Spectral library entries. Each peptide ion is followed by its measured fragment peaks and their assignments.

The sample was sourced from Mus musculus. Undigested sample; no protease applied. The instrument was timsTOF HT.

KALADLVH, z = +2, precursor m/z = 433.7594
242.907	11	?
255.153	9	?
277.161	17	?
278.189	7	?
282.148	15	?
296.216	8	?
300.157	27	int LAD
307.986	8	?
333.202	11	?
341.246	12	?
354.143	8	?
354.204	12	?
368.222	13	?
368.232	7	y3
371.198	14	?
372.197	15	?
381.212	11	?
382.196	11	?
386.249	13	?
397.248	11	?
399.227	7	?
401.921	14	?
405.988	14	?
408.238	11	?
413.221	14	?
413.234	23	?
413.257	9	?
415.039	14	?
418.842	17	?
425.241	18	precursor-NH3++
426.251	13	?
444.893	12	?
445.792	8	?
456.292	9	?
462.027	18	?
464.253	9	?
466.267	10	?
467.289	10	?
470.254	8	?
470.262	9	?
478.301	9	?
479.272	16	?
479.298	9	?
484.268	16	?
485.260	11	?
485.629	11	?
487.312	17	?
487.955	14	?
497.258	7	?
499.281	9	b5
500.297	12	?
501.813	11	?
503.305	12	?
510.314	13	?
512.302	20	?
512.310	30	?
514.650	15	?
554.292	36	y5
557.833	8	?
559.844	13	?
565.353	17	?
567.357	7	?
574.348	13	?
583.347	18	?
585.860	10	?
588.342	8	?
593.324	9	?
597.418	9	?
598.346	8	?
608.384	14	?
608.863	19	?
609.379	12	?
612.375	42	b6
615.889	10	?
631.323	11	?
634.135	15	?
638.407	8	?
649.364	7	y6-H2O
656.408	9	?
667.377	32	y6
668.391	9	?
669.386	19	?
672.419	10	?
672.427	8	?
672.922	31	?
676.416	9	?
683.443	18	a7
711.434	11	b7
720.407	26	y7-H2O
723.887	12	?
729.447	16	?
729.455	8	?
738.412	100	y7
738.437	14	?
757.513	7	?
759.076	10	?
874.488	7	?
875.483	9	?
908.587	8	?
928.549	9	?
Estimated confidence: 0.99